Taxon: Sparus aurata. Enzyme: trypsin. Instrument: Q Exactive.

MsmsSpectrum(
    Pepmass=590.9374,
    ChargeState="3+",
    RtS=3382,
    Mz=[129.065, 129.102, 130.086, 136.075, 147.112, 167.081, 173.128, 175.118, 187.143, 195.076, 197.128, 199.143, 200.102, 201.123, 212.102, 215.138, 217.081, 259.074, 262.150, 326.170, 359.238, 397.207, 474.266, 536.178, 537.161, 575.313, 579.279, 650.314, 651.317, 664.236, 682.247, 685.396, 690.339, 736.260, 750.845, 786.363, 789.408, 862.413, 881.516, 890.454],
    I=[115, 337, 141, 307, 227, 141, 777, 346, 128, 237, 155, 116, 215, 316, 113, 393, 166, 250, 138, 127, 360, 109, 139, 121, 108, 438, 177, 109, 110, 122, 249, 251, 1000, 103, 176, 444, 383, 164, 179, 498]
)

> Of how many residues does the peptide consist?
15 residues long.

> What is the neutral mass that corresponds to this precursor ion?
1769.790 Da, obtained as 3 × (m/z − 1.00728).

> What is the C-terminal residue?
Arginine (R).

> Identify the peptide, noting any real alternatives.
1. QM[+15.9949]YDQAQTVDTDALR	0.99

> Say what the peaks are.
imm(Y) = 136.075; internal TV-CO = 173.128; y1 = 175.118; internal QA = 200.102; internal TV = 201.123; b2-CH4SO = 212.102; internal DT = 217.081; b2-NH3 = 259.074; y3 = 359.238; y4 = 474.266; b4-H2O = 536.178; b4-NH3 = 537.161; y5 = 575.313; b5-H2O = 664.236; b5 = 682.247; y6 = 690.339; b6-NH3 = 736.260; y7 = 789.408; y8 = 890.454

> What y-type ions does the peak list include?
y1, y3, y4, y5, y6, y7 and y8.